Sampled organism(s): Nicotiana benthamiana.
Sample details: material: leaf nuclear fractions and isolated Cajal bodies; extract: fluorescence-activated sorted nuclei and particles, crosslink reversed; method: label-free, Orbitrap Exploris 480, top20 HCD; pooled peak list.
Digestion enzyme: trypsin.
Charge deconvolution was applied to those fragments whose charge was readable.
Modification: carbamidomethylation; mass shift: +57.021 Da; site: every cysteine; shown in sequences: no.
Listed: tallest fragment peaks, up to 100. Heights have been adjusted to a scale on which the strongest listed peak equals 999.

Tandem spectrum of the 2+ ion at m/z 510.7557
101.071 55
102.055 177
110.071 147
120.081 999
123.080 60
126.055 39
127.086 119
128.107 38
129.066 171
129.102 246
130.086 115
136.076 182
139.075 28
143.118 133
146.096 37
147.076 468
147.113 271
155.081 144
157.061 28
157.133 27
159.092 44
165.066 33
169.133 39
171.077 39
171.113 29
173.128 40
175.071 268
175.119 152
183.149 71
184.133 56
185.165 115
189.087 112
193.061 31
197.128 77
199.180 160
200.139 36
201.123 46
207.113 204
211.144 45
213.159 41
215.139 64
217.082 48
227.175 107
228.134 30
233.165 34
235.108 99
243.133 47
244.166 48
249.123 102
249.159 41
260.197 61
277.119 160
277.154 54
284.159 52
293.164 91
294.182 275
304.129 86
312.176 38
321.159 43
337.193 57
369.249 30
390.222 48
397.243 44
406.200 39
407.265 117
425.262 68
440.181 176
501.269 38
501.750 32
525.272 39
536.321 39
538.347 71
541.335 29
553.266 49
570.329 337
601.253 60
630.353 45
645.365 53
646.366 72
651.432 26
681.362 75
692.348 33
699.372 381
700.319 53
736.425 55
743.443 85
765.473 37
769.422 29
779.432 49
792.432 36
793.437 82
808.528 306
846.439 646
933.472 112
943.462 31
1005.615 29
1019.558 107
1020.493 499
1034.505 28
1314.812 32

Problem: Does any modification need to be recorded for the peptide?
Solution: No, nothing to report.

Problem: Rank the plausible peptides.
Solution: SSFEYLFK (confidence 99%)

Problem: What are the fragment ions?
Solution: 147.113 (y_1), 294.182 (y_2), 407.265 (y_3), 570.329 (y_4), 699.372 (y_5), 846.439 (y_6), 933.472 (y_7), 175.071 (b_2), 129.102 (y_1-H2O), 130.086 (y_1-NH3), 277.154 (y_2-NH3), 681.362 (y_5-H2O), 157.061 (b_2-H2O), 304.129 (b_3-H2O), 147.076 (a_2), 501.750 (p-H2O++), 207.113 (internal-SF-CO), 235.108 (internal-SF), 249.123 (internal-FE-CO), 277.119 (internal-FE), 406.200 (internal-EYL), 440.181 (internal-FEY), 553.266 (internal-FEYL), 102.055 (imm(E)), 120.081 (imm(F)), 136.076 (imm(Y))

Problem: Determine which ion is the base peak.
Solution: Assignment for m/z 120.081: imm(F), i.e. the immonium ion of phenylalanine.

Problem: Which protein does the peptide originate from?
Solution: Zinc finger CCCH domain-containing protein 19-like isoform X1 (LOC104220268, A0A1U7VSR9, Nicotiana sylvestris), residues 609 to 616 (shared; other genes: 2).

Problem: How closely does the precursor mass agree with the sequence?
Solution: Using the theoretical m/z of 510.7555, one obtains an error of +0.4 ppm.

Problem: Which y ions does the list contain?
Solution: y1, y2, y3, y4, y5, y6 and y7.